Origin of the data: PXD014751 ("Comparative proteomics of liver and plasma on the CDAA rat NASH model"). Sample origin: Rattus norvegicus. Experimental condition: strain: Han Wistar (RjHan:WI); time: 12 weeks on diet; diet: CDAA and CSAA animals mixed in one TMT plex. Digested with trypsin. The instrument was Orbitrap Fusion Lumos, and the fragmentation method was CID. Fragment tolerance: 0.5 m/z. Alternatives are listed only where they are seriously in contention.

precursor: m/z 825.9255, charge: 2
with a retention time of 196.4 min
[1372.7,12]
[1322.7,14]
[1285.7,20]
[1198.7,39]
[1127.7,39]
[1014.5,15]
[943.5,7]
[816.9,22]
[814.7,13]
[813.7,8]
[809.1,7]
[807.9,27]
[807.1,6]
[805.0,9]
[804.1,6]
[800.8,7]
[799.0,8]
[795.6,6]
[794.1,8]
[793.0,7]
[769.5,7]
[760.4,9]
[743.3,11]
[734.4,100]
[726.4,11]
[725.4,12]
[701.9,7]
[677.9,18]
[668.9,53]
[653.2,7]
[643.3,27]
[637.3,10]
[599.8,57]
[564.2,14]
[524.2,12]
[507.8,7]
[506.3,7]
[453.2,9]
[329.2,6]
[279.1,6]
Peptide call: (+229.16)-VPSTEAEALASSLM(+15.99)
Estimated probability: 99%
Mods: a TMT 6/10/11-plex tag on the N-terminus and oxidation on M14
Molecular formula: C67[13C]4H120N15[15N]O26S
Monoisotopic mass: 1649.8385 Da
Precursor mass error: -1.2 ppm
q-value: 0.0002
Measured neutral mass: 1649.836 Da
Peptide ends: one end was not made by the enzyme
Labelled peaks:
y2+	279.1
b1+	329.2
y4+	453.2
y5-H2O+	506.3
y5+	524.2
y6+	637.3
b5-H2O+	725.4
b5+	743.3
precursor-H2O++	816.9
b7+	943.5
b8+	1014.5
b9+	1127.7
b10+	1198.7
b11+	1285.7
y13+	1322.7
b12+	1372.7